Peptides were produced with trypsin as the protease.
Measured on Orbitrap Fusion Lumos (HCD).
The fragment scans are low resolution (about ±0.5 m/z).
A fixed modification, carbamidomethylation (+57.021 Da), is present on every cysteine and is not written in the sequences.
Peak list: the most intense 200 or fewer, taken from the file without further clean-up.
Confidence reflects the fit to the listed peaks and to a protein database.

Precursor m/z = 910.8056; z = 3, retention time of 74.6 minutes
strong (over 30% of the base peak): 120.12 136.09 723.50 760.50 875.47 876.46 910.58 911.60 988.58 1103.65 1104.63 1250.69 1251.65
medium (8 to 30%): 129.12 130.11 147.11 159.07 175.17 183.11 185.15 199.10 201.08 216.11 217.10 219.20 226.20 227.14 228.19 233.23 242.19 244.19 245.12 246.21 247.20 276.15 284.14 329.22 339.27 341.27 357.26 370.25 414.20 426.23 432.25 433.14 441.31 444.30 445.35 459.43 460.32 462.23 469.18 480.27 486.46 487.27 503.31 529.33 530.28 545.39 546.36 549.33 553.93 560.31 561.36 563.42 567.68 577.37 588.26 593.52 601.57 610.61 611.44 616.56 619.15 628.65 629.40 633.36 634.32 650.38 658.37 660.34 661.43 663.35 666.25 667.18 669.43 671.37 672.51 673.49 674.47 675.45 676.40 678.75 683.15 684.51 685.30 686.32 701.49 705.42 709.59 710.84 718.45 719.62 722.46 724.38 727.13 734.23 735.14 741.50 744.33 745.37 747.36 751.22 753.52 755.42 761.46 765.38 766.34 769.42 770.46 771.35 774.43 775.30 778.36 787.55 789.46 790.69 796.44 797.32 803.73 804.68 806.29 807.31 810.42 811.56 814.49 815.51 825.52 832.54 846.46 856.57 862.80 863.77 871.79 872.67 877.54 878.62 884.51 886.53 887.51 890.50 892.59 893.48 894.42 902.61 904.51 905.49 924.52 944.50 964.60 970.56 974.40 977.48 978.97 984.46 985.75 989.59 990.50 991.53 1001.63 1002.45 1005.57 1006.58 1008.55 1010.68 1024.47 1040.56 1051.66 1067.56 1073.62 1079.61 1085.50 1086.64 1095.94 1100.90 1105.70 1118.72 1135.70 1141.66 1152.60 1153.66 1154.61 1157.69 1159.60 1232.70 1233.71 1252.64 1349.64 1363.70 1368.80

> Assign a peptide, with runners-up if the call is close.
1. PKISYSLDTFSQLFDIDSQTGIVR [99%]

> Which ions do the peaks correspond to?
immonium F at 120.12, immonium Y at 136.09, y_1 at 175.17, b_2 at 226.20, b_3 at 339.27, y_4 at 444.30, y_5 at 545.39, b_6-H2O at 658.37, y_6 at 673.49, b_12-H2O^2+ at 675.45, b_12^2+ at 684.51, y_7 at 760.50, y_7 13C at 761.46, b_7 at 789.46, b_14^2+ at 814.49, y_8 at 875.47, y_8 13C at 876.46, b_8-H2O at 886.53, b_8 at 904.51, y_9 at 988.58, y_9 13C at 989.59, b_9 at 1005.57, y_10 at 1103.65, y_10 13C at 1104.63, b_10 at 1152.60, b_10 13C at 1153.66, y_11-H2O at 1232.70, y_11-H2O 13C at 1233.71, y_11 at 1250.69, y_11 13C at 1251.65, y_12 at 1363.70

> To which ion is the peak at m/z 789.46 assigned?
m/z 789.46 is identified as b_7, representing the first 7 residues (PKISYSL), charge 1+.

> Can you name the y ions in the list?
y1, y4, y5, y6, y7, y8, y9, y10, y11 and y12.

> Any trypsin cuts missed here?
n = 1; after K2.

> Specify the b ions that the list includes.
b2, b3, b7, b8, b9, b10, b12 and b14.